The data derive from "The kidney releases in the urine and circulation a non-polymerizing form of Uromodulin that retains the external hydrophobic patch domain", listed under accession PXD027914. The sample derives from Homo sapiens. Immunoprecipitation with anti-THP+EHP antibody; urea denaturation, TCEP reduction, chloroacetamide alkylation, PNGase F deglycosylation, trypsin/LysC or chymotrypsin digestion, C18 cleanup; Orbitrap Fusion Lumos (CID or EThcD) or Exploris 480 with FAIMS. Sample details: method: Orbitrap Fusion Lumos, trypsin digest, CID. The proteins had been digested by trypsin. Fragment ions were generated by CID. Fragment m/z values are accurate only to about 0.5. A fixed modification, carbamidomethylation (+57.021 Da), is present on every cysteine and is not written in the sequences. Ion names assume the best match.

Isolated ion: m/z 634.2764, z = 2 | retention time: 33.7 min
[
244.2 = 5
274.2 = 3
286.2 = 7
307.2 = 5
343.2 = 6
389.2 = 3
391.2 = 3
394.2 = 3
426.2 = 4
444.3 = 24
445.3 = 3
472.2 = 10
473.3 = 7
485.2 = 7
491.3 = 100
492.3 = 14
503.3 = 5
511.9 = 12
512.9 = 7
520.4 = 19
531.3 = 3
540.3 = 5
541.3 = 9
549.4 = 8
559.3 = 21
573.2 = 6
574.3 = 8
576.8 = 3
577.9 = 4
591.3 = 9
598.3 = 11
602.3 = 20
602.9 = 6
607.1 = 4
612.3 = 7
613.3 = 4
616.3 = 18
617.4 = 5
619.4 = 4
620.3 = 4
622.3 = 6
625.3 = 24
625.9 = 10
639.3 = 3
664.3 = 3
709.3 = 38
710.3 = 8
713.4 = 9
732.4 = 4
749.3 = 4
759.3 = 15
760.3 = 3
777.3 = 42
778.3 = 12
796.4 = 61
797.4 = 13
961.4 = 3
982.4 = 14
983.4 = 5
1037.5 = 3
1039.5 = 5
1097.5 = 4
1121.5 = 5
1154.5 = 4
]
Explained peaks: y(2) +CK 307.2, y(3) +S 394.2, y(4) +P 491.3, y(6) +AM(+15.99) 709.3, y(7) +S 796.4, y(8) +W 982.4, y(9) +N(+0.98) 1097.5, y(9)^2 549.4, y(10) +G 1154.5, y(10)^2 577.9, b(3) +LGN(+0.98) 286.2, b(4) +W 472.2, b(5) +S 559.3, b(7) +AM(+15.99) 777.3, b(9) +PS 961.4, b(10) +C 1121.5, y(5)-18 620.3, b(5)-18 541.3, b(6)-18 612.3, b(7)-18 759.3, a(4) 444.3, a(6) 602.3, a(7) 749.3, p-18^2 625.3, y(4) M+1 492.3, y(6) M+1 710.3, y(7) M+1 797.4, y(8) M+1 983.4
Possible sequences:
#1 LGN(+0.98)WSAM(+15.99)PSCK (very strong)
PTMs: deamidation on N3 and oxidation on M7; Elemental formula: C53H82N14O18S2; Calculated monoisotopic mass: 1266.5373 Da; Precursor error: +0.8 ppm; Share of listed intensity explained: 67%; Backbone bonds with an ion: 9 of 10; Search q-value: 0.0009; Protein match: Beta-2-glycoprotein 1 (APOH, P02749); Protein positions: 251-261; Stretches of unproven order: A6-M7